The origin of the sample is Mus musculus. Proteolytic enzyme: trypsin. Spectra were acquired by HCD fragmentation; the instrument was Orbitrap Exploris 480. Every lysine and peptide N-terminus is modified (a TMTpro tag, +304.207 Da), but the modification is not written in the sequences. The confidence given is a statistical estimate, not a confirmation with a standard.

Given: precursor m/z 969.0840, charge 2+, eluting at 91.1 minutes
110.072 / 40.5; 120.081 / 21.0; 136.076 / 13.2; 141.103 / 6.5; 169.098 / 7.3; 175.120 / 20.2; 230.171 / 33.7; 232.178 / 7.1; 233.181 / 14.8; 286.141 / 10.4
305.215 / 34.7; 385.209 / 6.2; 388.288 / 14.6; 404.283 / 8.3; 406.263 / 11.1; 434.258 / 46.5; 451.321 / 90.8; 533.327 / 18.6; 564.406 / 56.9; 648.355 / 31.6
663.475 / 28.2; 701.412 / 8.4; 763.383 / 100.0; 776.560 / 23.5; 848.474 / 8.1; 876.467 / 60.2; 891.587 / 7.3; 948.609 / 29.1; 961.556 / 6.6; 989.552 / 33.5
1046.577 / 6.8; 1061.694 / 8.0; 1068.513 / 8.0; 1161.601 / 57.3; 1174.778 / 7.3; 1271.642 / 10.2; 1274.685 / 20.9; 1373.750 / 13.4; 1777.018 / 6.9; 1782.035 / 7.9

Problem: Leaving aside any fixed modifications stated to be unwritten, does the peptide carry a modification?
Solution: None.

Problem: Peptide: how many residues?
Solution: 12 residues long.

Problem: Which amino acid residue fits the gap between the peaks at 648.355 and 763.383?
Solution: A difference of 115.028 is observed; it matches aspartate (D), residue mass 115.027.

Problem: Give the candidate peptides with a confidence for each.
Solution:
* EVDDLIGDIVLK	secure

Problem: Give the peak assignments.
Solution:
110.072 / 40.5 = n/a; 120.081 / 21.0 = n/a; 136.076 / 13.2 = n/a; 141.103 / 6.5 = n/a; 169.098 / 7.3 = n/a; 175.120 / 20.2 = n/a; 230.171 / 33.7 = n/a; 232.178 / 7.1 = n/a; 233.181 / 14.8 = n/a; 286.141 / 10.4 = internal-IGD
305.215 / 34.7 = intact tag; 385.209 / 6.2 = internal-GDIV; 388.288 / 14.6 = n/a; 404.283 / 8.3 = n/a; 406.263 / 11.1 = a1; 434.258 / 46.5 = b1; 451.321 / 90.8 = y1; 533.327 / 18.6 = b2; 564.406 / 56.9 = y2; 648.355 / 31.6 = b3
663.475 / 28.2 = y3; 701.412 / 8.4 = n/a; 763.383 / 100.0 = b4; 776.560 / 23.5 = y4; 848.474 / 8.1 = a5; 876.467 / 60.2 = b5; 891.587 / 7.3 = y5; 948.609 / 29.1 = y6; 961.556 / 6.6 = a6; 989.552 / 33.5 = b6
1046.577 / 6.8 = b7; 1061.694 / 8.0 = y7; 1068.513 / 8.0 = n/a; 1161.601 / 57.3 = b8; 1174.778 / 7.3 = y8; 1271.642 / 10.2 = n/a; 1274.685 / 20.9 = b9; 1373.750 / 13.4 = b10; 1777.018 / 6.9 = n/a; 1782.035 / 7.9 = n/a

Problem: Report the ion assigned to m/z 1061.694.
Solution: Ion: y7. m/z: 1061.694. Corresponds to the last 7 residues (IGDIVLK), charge 1+.

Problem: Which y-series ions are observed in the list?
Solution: y1, y2, y3, y4, y5, y6, y7 and y8.

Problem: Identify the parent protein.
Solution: Bis(5'-adenosyl)-triphosphatase enpp4 (Enpp4, Q8BTJ4), residues 212 to 223.